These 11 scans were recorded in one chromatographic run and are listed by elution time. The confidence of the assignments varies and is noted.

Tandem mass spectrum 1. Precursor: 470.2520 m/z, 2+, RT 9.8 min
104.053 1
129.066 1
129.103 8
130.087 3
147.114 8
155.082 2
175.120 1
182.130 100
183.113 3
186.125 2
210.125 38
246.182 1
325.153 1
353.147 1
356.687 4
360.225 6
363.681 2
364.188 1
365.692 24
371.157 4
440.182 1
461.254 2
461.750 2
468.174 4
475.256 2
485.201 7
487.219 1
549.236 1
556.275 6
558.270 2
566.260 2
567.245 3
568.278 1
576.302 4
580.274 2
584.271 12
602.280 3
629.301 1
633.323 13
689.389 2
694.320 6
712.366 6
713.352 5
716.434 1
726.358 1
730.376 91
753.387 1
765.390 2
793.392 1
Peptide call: unknown

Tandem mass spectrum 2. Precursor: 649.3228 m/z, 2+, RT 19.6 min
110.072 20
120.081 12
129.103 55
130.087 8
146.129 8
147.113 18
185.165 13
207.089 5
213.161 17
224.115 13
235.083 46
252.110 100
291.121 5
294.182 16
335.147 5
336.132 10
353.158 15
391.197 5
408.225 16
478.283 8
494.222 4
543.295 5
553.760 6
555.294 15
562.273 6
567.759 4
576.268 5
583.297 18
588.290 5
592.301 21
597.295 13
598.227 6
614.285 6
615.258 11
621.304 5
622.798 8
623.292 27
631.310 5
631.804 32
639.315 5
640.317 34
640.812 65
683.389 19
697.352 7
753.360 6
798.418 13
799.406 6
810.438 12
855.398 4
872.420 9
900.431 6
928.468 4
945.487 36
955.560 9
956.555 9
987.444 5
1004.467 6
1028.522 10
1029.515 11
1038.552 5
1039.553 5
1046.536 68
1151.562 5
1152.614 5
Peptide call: NHTFN[Deamidated]KFNFK, probability 0.99
Formula: C61H84N16O16
Cleavages seen: 9 of 9
Fragment annotation:
| m/z | ion |
|---|---|
| 110.072 | H immonium |
| 120.081 | F immonium |
| 129.103 | y1-H2O |
| 130.087 | y1-NH3 |
| 147.113 | y1 |
| 224.115 | a2 |
| 235.083 | b2-NH3 |
| 252.110 | b2 |
| 294.182 | y2 |
| 335.147 | b3-H2O |
| 336.132 | b3-NH3 |
| 353.158 | b3 |
| 391.197 | y3-NH3 |
| 408.225 | y3 |
| 494.222 | b8-NH3 2+ |
| 555.294 | y4 |
| 567.759 | b9-NH3 2+ |
| 576.268 | b9 2+ |
| 583.297 | y9-H2O 2+ |
| 592.301 | y9 2+ |
| 598.227 | b5-NH3 |
| 615.258 | b5 |
| 640.317 | precursor-H2O 2+ |
| 640.812 | precursor-NH3 2+ |
| 683.389 | y5 |
| 798.418 | y6 |
| 928.468 | y7-NH3 |
| 945.487 | y7 |
| 987.444 | b8-NH3 |
| 1004.467 | b8 |
| 1028.522 | y8-H2O |
| 1029.515 | y8-NH3 |
| 1046.536 | y8 |

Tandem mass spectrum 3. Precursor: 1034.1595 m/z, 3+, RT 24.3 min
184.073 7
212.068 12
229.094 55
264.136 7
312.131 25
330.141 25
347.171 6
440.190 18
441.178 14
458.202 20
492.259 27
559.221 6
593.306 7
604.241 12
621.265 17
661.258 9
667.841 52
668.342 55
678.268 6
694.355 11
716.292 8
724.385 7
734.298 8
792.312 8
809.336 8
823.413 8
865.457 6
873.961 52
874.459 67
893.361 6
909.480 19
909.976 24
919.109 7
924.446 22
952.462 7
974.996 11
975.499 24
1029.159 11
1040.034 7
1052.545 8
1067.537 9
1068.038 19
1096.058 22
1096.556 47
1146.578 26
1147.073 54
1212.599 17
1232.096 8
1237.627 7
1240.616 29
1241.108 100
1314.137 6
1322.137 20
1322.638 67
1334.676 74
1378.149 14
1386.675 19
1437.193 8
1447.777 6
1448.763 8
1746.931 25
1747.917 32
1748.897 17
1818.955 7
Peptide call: NNTQYGMTGGQMAPTTLPGQKTETTPYGR, probability 0.99
Formula: C130H206N38O46S2
Cleavages seen: 18 of 28
Fragment annotation:
| m/z | ion |
|---|---|
| 212.068 | b2-NH3 |
| 229.094 | b2 |
| 312.131 | b3-H2O |
| 330.141 | b3 |
| 440.190 | b4-H2O |
| 441.178 | b4-NH3 |
| 458.202 | b4 |
| 492.259 | y4 |
| 593.306 | y5 |
| 604.241 | b5-NH3 |
| 621.265 | b5 |
| 661.258 | b6-NH3 |
| 667.841 | y12 2+ |
| 668.342 | y12 2+ 13C |
| 694.355 | y6 |
| 724.385 | y13 2+ |
| 792.312 | b7-NH3 |
| 809.336 | b7 |
| 865.457 | y16-NH3 2+ |
| 873.961 | y16 2+ |
| 874.459 | y16 2+ 13C |
| 893.361 | b8-NH3 |
| 909.480 | y17 2+ |
| 909.976 | y17 2+ 13C |
| 924.446 | y8 |
| 974.996 | y18 2+ |
| 975.499 | y18 2+ 13C |
| 1052.545 | y9 |
| 1067.537 | y20 2+ |
| 1068.038 | y20 2+ 13C |
| 1096.058 | y21 2+ |
| 1096.556 | y21 2+ 13C |
| 1146.578 | y22 2+ |
| 1147.073 | y22 2+ 13C |
| 1232.096 | y24-NH3 2+ |
| 1237.627 | y11 |
| 1240.616 | y24 2+ |
| 1322.137 | y25 2+ |
| 1334.676 | y12 |
| 1447.777 | y13 |
| 1746.931 | y16 |

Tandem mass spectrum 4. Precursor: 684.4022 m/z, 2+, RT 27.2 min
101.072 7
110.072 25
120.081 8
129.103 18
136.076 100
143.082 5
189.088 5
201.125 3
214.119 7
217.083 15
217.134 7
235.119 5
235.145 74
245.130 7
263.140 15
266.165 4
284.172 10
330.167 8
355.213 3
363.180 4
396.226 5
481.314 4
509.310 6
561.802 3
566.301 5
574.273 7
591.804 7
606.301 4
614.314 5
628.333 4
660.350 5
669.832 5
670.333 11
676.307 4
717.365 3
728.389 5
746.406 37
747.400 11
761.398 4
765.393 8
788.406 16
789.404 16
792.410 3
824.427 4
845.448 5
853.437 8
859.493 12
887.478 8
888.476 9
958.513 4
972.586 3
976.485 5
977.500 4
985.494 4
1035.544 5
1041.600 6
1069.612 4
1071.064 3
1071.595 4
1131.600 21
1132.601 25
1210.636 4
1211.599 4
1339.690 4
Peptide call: AAALS[Dehydrated]IIPTTTGAAK, probability 0.40
Fragment annotation:
| m/z | ion |
|---|---|
| 129.103 | y1-H2O |
| 143.082 | b2 |
| 201.125 | y2-NH3 |
| 214.119 | b3 |
| 396.226 | b5 |
| 481.314 | a6 |
| 509.310 | b6 |
| 728.389 | y8-H2O |
| 746.406 | y8 |
| 859.493 | y9 |
| 972.586 | y10 |
| 1041.600 | y11 |

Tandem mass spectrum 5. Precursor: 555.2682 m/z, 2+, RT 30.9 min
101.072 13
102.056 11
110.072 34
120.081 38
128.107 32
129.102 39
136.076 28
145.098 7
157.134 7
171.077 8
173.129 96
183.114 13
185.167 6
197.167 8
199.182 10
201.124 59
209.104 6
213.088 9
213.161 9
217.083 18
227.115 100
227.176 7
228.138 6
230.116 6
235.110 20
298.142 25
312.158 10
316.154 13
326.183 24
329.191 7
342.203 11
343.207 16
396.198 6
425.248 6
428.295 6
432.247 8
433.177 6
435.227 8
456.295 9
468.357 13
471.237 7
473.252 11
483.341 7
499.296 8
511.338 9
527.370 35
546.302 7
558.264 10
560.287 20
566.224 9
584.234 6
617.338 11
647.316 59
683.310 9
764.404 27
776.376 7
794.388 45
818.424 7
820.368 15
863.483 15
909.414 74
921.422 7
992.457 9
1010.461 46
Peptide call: VTDFSSFVHA, probability 0.99
Formula: C51H72N12O16
Cleavages seen: 8 of 9
Fragment annotation:
| m/z | ion |
|---|---|
| 110.072 | H immonium |
| 120.081 | F immonium |
| 173.129 | a2 |
| 183.114 | b2-H2O |
| 201.124 | b2 |
| 209.104 | y2-H2O |
| 217.083 | int TD |
| 227.115 | y2 |
| 235.110 | int FS |
| 298.142 | b3-H2O |
| 316.154 | b3 |
| 326.183 | y3 |
| 471.237 | int SFVH |
| 473.252 | y4 |
| 560.287 | y5 |
| 647.316 | y6 |
| 776.376 | y7-H2O |
| 794.388 | y7 |
| 909.414 | y8 |
| 992.457 | y9-H2O |
| 1010.461 | y9 |

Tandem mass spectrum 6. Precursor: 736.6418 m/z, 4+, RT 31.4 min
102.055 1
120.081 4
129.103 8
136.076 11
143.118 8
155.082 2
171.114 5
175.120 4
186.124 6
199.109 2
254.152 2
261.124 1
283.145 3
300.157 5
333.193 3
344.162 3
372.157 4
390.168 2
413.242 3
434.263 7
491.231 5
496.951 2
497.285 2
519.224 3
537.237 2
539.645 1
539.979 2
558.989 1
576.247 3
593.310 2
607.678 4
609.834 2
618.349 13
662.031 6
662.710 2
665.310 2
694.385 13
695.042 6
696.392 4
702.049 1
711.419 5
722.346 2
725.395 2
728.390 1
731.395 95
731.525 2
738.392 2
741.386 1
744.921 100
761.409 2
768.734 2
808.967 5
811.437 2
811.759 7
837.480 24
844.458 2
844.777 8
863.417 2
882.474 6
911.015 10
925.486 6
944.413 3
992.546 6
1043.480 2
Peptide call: GIELVEAEPYFGKPGVPGVDRPPTQLR plus a sodium ion in place of a proton (+21.982 Da), site not determined, probability 0.90
Fragment annotation:
| m/z | ion |
|---|---|
| 102.055 | E immonium |
| 120.081 | F immonium |
| 136.076 | Y immonium |
| 143.118 | a2 |
| 155.082 | int PG |
| 171.114 | b2 |
| 175.120 | y1 |
| 186.124 | int GK |
| 199.109 | int PT |
| 254.152 | int PGV |
| 261.124 | int PY |
| 300.157 | b3 |
| 333.193 | int FGK |
| 372.157 | int EPY-H2O |
| 390.168 | int EPY |
| 413.242 | b4 |
| 434.263 | y7 2+ |
| 496.951 | y14 3+ |
| 497.285 | y14 3+ 13C |
| 537.237 | int EPYF |
| 539.645 | y15 3+ |
| 539.979 | y15 3+ 13C |
| 593.310 | int PYFGK |
| 607.678 | y17 3+ |
| 609.834 | y11-NH3 2+ |
| 618.349 | y11 2+ |
| 662.031 | y18 3+ |
| 694.385 | y19 3+ |
| 696.392 | y13 2+ |
| 711.419 | y6 |
| 744.921 | y14 2+ |
| 808.967 | y15 2+ |
| 837.480 | y16 2+ |
| 863.417 | b8 |
| 911.015 | y17 2+ |
| 992.546 | y18 2+ |

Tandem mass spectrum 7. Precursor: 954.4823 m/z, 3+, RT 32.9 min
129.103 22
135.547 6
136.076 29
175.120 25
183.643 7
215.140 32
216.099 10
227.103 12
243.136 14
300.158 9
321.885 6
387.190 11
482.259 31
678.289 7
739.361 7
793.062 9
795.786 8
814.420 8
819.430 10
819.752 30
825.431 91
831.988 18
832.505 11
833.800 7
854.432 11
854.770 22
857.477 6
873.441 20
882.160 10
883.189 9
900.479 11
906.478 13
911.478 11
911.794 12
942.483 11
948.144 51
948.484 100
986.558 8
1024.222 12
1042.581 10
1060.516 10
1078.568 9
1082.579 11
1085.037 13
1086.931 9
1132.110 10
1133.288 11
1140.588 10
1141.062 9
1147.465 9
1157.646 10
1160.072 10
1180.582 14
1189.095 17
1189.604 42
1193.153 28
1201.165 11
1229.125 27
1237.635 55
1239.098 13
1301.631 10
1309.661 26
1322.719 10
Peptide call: ELGSPPLGNLYLERNEDFLENERR with an M+1 precursor, probability 0.90
Formula: C124H194N36O42
Cleavages seen: 8 of 23
Fragment annotation:
| m/z | ion |
|---|---|
| 136.076 | Y immonium |
| 175.120 | y1 |
| 215.140 | a2 |
| 243.136 | b2 |
| 300.158 | b3 |
| 387.190 | b4 |
| 482.259 | y7 2+ |
| 739.361 | y11 2+ |
| 854.432 | y21 3+ |
| 854.770 | y21 3+ 13C |
| 873.441 | y22 3+ |
| 948.144 | precursor-H2O 3+ |
| 948.484 | precursor-NH3 3+ |
| 1060.516 | y8-H2O |
| 1140.588 | y18 2+ |
| 1180.582 | y19-NH3 2+ |
| 1189.095 | y19 2+ |
| 1189.604 | y19 2+ 13C |
| 1229.125 | y20-NH3 2+ |
| 1237.635 | y20 2+ |
| 1309.661 | y22 2+ |

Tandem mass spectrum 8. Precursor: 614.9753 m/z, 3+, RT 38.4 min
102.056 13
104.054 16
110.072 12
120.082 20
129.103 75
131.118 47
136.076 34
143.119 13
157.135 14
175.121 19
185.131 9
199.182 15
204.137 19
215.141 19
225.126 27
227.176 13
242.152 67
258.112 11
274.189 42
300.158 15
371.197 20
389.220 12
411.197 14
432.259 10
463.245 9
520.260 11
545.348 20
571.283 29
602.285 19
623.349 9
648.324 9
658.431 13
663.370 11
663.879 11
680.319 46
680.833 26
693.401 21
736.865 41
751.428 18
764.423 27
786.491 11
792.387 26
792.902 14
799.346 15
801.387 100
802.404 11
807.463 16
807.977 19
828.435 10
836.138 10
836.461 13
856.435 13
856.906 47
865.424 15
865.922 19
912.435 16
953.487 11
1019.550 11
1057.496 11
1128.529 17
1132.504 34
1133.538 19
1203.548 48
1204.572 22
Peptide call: LQELGVAGYLEQMGGAKG, carrying a sodium ion in place of a proton (+21.982 Da) at an undetermined site, probability 0.90
Fragment annotation:
| m/z | ion |
|---|---|
| 102.056 | E immonium |
| 104.054 | M immonium |
| 136.076 | Y immonium |
| 204.137 | y2 |
| 225.126 | b2-NH3 |
| 242.152 | b2 |
| 258.112 | int QE |
| 300.158 | int ELG |
| 371.197 | b3 |
| 389.220 | y5 |
| 520.260 | y6 |
| 602.285 | y12 2+ |
| 623.349 | b6-NH3 |
| 648.324 | y7 |
| 680.319 | y14 2+ |
| 693.401 | b7-H2O |
| 736.865 | y15 2+ |
| 792.387 | y16-H2O 2+ |
| 799.346 | y8 |
| 801.387 | y16 2+ |
| 856.906 | y17-NH3 2+ |
| 865.424 | y17 2+ |
| 865.922 | y17 2+ 13C |
| 912.435 | y9 |
| 1057.496 | y10-H2O |
| 1132.504 | y11 |
| 1203.548 | y12 |

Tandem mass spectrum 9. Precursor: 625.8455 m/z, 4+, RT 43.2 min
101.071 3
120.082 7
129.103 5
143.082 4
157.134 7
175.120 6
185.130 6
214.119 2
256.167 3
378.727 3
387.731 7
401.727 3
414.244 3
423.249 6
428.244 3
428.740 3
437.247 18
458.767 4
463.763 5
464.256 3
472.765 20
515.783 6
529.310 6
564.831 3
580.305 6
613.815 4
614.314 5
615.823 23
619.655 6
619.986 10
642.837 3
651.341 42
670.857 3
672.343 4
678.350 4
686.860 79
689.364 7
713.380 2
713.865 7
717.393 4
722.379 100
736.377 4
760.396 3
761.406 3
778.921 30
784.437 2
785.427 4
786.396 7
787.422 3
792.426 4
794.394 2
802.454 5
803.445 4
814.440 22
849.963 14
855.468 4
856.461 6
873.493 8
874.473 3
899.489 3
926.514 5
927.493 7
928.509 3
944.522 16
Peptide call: E[Methyl]AILASNTSALSISALAAATSR[Methyl]PEK, probability 0.20 or E[Methyl]AILASNTSALSISALAAATSRPE[Methyl]K, probability 0.15
The site of the modification is ambiguous.
Fragment annotation (first sequence):
| m/z | ion |
|---|---|
| 129.103 | y1-H2O |
| 214.119 | int AAA |
| 256.167 | int ALA |
| 401.727 | y7 2+ |
| 428.244 | y8-H2O 2+ |
| 428.740 | y8-NH3 2+ |
| 437.247 | y8 2+ |
| 463.763 | y9-H2O 2+ |
| 464.256 | y9-NH3 2+ |
| 472.765 | y9 2+ |
| 529.310 | y10 2+ |
| 564.831 | y11 2+ |
| 713.380 | b7 |
| 784.437 | y7-H2O |
| 785.427 | y7-NH3 |
| 802.454 | y7 |
| 814.440 | b8 |
| 855.468 | y8-H2O |
| 856.461 | y8-NH3 |
| 873.493 | y8 |
| 926.514 | y9-H2O |
| 927.493 | y9-NH3 |
| 944.522 | y9 |

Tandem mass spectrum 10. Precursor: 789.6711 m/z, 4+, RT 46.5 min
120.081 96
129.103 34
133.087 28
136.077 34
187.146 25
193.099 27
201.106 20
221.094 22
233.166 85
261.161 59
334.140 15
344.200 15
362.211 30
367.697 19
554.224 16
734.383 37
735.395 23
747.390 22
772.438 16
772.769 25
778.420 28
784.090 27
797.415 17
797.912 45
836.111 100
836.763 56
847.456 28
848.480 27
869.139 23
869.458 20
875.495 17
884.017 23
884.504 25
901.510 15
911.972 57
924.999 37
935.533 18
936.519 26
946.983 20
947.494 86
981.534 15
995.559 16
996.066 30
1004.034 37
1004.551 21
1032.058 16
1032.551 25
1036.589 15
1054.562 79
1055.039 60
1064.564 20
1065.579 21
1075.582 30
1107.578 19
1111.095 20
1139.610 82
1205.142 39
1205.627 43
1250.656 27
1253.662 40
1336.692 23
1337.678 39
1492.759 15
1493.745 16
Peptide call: GYADFIPLGASTIPLRGSEDIMWTIKFR with an M+1 precursor, probability 0.90
Formula: C146H224N36O40S
Cleavages seen: 8 of 27
Fragment annotation:
| m/z | ion |
|---|---|
| 120.081 | F immonium |
| 136.077 | Y immonium |
| 193.099 | a2 |
| 221.094 | b2 |
| 554.224 | b5 |
| 924.999 | y15 2+ |
| 981.534 | y7 |
| 1032.058 | y17 2+ |
| 1032.551 | y17 2+ 13C |
| 1075.582 | y18 2+ |
| 1111.095 | y19 2+ |
| 1139.610 | y20 2+ |

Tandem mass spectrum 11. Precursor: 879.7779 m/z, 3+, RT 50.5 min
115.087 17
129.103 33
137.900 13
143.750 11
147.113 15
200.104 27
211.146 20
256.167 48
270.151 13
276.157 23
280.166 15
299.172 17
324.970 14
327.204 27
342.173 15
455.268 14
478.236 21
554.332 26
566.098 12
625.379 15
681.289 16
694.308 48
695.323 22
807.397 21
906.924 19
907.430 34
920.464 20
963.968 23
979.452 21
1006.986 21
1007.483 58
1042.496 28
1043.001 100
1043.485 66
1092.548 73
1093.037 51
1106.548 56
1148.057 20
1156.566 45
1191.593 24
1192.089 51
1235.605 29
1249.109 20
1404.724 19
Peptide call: AAIAQVASISANDPSIGELISEAMEK with a sodium ion in place of a proton (+21.982 Da); the site is not settled, probability 0.90
Fragment annotation:
| m/z | ion |
|---|---|
| 115.087 | a2 |
| 129.103 | y1-H2O |
| 147.113 | y1 |
| 256.167 | b3 |
| 276.157 | y2 |
| 299.172 | int AQV |
| 327.204 | b4 |
| 455.268 | b5 |
| 478.236 | y4 |
| 554.332 | b6 |
| 694.308 | y6 |
| 807.397 | y7 |
| 906.924 | y17 2+ |
| 907.430 | y17 2+ 13C |
| 1006.986 | y19 2+ |
| 1042.496 | y20 2+ |
| 1106.548 | y10 |
| 1191.593 | y23 2+ |
| 1192.089 | y23 2+ 13C |

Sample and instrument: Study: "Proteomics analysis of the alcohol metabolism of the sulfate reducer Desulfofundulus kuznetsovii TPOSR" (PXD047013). Origin (species): Desulfofundulus sp. TPOSR. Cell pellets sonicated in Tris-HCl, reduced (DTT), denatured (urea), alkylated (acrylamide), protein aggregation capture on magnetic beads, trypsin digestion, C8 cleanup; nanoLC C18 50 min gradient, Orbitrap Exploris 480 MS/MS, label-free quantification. The proteins were cleaved with trypsin. Instrument = Orbitrap Exploris 480; fragmentation = HCD.